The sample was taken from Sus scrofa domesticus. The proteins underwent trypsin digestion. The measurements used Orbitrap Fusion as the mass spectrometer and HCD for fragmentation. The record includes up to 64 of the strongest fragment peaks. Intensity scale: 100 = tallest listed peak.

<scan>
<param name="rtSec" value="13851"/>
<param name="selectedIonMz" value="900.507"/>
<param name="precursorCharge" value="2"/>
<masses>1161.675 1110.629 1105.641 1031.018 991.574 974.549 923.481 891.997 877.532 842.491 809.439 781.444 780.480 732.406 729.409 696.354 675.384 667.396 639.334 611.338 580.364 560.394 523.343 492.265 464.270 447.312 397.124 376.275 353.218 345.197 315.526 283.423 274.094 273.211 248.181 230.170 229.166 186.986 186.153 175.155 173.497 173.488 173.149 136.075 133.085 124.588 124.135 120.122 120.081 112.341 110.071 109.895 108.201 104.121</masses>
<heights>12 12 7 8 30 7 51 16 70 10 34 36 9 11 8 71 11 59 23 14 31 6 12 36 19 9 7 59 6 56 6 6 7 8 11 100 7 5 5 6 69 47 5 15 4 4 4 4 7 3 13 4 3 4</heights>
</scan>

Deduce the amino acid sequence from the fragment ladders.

At charge 2+, a precursor m/z of 900.507 gives a neutral mass of 1798.999 Da.

y-ion series, C-terminus onward, starting at 19.018 (water plus a proton):
y1 376.275: +357.257 = K(+229.16)
y2 523.343: +147.068 = F
y3 580.364: +57.021 = G
y4 667.396: +87.032 = S
y5 780.480: +113.084 = L/I
y6 877.532: +97.052 = P
y7 991.574: +114.042 = N
y9 1161.675: +170.101 = a mass that would fit A + V, or G + L/I
From the last y ion to the intact peptide (MH+): 638.33 = a gap, not read here

b series, reading in from the N-terminus, initial value a proton (1.007):
b1 345.197: +344.190 = D with the terminal +229.16
b2 492.265: +147.068 = F
b3 639.334: +147.069 = F
b4 696.354: +57.020 = G
b5 809.439: +113.085 = L/I
b6 923.481: +114.042 = N

The peptide that matches is [TMT6plex]-DFFGINPISGFK[TMT6plex], with a calculated mass of 1799.002 Da. The mass differences alone cannot distinguish L from I.

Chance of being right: 0.99
Peak assignments:
376.28	y1+ +K[TMT6plex]
523.34	y2+ +F
580.36	y3+ +G
667.40	y4+ +S
780.48	y5+ +I
877.53	y6+ +P
991.57	y7+ +N
1161.68	y9+ +GI
345.20	b1+ +[TMT6plex]-D
492.27	b2+ +F
639.33	b3+ +F
696.35	b4+ +G
809.44	b5+ +I
923.48	b6+ +N
974.55	y7-NH3+
464.27	a2+
611.34	a3+
781.44	a5+
892.00	prec-NH3++
120.08	imm F
230.17	intact tag